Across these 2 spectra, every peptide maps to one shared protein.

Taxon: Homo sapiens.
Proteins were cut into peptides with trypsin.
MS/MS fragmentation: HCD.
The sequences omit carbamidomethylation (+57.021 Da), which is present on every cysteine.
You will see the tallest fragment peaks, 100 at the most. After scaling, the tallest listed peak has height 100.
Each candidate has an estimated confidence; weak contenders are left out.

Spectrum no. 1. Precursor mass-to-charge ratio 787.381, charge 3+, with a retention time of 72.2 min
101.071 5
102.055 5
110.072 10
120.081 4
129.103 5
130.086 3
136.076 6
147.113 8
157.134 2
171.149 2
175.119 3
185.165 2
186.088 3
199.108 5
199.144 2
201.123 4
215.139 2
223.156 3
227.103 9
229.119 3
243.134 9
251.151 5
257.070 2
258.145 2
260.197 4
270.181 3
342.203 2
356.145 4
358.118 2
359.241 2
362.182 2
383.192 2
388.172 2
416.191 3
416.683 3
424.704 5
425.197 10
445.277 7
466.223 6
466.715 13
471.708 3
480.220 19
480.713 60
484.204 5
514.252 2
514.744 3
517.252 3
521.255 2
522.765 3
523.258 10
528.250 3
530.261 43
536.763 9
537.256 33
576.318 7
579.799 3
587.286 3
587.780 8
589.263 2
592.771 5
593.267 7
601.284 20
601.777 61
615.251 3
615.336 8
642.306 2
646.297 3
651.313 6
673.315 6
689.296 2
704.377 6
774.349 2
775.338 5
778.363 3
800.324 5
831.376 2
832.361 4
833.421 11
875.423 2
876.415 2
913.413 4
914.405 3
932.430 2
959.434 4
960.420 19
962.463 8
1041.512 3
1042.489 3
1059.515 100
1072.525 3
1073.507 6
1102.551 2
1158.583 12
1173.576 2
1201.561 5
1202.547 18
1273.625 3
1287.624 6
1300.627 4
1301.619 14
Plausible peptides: {"HLEHQ[Deamidated]EGQLEVPEEQMGQLK": "99%"}
Identified fragments:
147.113  y1
260.197  y2
445.277  y4
576.318  y5
704.377  y6
833.421  y7
962.463  y8
1059.515  y9
530.261  y9^2
1158.583  y10
579.799  y10^2
1287.624  y11
251.151  b2
517.252  b4
646.297  b5
775.338  b6
388.172  b6^2
832.361  b7
416.683  b7^2
960.420  b8
480.713  b8^2
1073.507  b9
537.256  b9^2
1202.547  b10
601.777  b10^2
1301.619  b11
651.313  b11^2
129.103  y1-H2O
130.086  y1-NH3
1041.512  y9-H2O
1042.489  y9-NH3
521.255  y9-H2O^2
362.182  b3-H2O
471.708  b8-H2O^2
528.250  b9-H2O^2
592.771  b10-H2O^2
593.267  b10-NH3^2
642.306  b11-H2O^2
223.156  a2
1273.625  a11
186.088  internal GQ
199.108  internal PE-CO
201.123  internal EV-CO
215.139  internal LE-CO
227.103  internal PE
229.119  internal EV
243.134  internal LE
342.203  internal LEV
356.145  internal PEE
484.204  internal PEEQ
101.071  Imm-Q
102.055  Imm-E
110.072  Imm-H

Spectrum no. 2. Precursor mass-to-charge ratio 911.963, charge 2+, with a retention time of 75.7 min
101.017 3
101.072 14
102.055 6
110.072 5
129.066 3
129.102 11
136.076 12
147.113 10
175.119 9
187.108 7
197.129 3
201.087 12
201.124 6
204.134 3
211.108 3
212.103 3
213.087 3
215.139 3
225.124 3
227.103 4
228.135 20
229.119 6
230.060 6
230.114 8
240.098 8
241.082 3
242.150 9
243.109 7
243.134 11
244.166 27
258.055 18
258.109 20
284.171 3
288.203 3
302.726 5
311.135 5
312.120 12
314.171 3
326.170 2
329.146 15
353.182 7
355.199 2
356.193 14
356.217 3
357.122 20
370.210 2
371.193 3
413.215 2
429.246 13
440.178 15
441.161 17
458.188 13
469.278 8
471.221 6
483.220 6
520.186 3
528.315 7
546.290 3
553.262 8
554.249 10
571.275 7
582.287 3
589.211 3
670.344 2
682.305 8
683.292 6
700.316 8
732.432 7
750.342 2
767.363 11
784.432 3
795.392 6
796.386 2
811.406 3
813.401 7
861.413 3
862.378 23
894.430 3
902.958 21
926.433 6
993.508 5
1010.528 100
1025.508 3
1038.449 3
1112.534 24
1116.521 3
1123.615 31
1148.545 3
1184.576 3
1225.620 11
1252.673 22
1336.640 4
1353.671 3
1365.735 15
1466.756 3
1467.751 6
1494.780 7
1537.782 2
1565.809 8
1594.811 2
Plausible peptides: {"QEAQ[Deamidated]LELPEQQVGQPK": "99%"}
Identified fragments:
147.113  y1
244.166  y2
429.246  y4
528.315  y5
784.432  y7
1010.528  y9
1123.615  y10
1365.735  y12
1494.780  y13
1565.809  y14
258.109  b2
329.146  b3
458.188  b4
571.275  b5
700.316  b6
813.401  b7
129.102  y1-H2O
355.199  y3-NH3
993.508  y9-NH3
240.098  b2-H2O
241.082  b2-NH3
311.135  b3-H2O
312.120  b3-NH3
440.178  b4-H2O
441.161  b4-NH3
553.262  b5-H2O
554.249  b5-NH3
682.305  b6-H2O
683.292  b6-NH3
795.392  b7-H2O
101.072  a1
230.114  a2
902.958  precursor-H2O^2
201.087  internal EA
215.139  internal Q[Deamidated]L-CO
227.103  internal PE
228.135  internal QV
243.134  internal Q[Deamidated]L
314.171  internal AQ[Deamidated]L
356.193  internal QQV
356.217  internal LEL
413.215  internal QQVG
483.220  internal PEQQ
582.287  internal PEQQV
102.055  Imm-E

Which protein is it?
Involucrin (IVL, P07476).

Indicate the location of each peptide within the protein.
HLEHQEGQLEVPEEQMGQLK (265-284), QEAQLELPEQQVGQPK (486-501).

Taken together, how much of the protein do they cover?
36 of its 585 residues (6%).